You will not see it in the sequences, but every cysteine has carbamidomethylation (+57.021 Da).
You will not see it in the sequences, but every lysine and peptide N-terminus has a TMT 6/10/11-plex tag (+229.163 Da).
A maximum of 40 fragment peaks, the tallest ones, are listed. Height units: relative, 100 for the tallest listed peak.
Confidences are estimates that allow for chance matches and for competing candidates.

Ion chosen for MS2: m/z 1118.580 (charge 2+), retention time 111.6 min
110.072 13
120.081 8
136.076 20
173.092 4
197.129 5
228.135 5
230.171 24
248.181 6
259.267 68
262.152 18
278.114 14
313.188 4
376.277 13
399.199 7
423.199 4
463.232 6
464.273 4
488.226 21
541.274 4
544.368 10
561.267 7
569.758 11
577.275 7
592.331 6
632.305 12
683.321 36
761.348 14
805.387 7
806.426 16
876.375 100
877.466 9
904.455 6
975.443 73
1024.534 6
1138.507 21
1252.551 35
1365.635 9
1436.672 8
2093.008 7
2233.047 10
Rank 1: GCNAEDVYNLALITAAQAL
Probability: 99%
Close rivals: n/a
Molecular formula: C94[13C]4H159N24[15N]O32S
Calculated monoisotopic mass: 2235.1408 Da
Backbone bonds with an ion: 9 of 18
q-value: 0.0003
Protein: Phosphate acetyltransferase (pta, P39646)
Species: Bacillus subtilis
Precursor neutral mass: 2235.145 Da
Annotated peaks:
136.08: Y immonium
173.09: TA internal
228.14: NL internal
230.17: whole tag
278.11: YN internal
313.19: y3-H2O
561.27: b3
632.31: b4
761.35: b5
876.38: b6
975.44: b7
1138.51: b8
1252.55: b9
1365.64: b10
1436.67: b11

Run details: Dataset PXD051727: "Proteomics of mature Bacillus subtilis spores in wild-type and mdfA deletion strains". The sample was taken from Bacillus subtilis PY79. The proteins underwent trypsin digestion. Recorded on Orbitrap Fusion.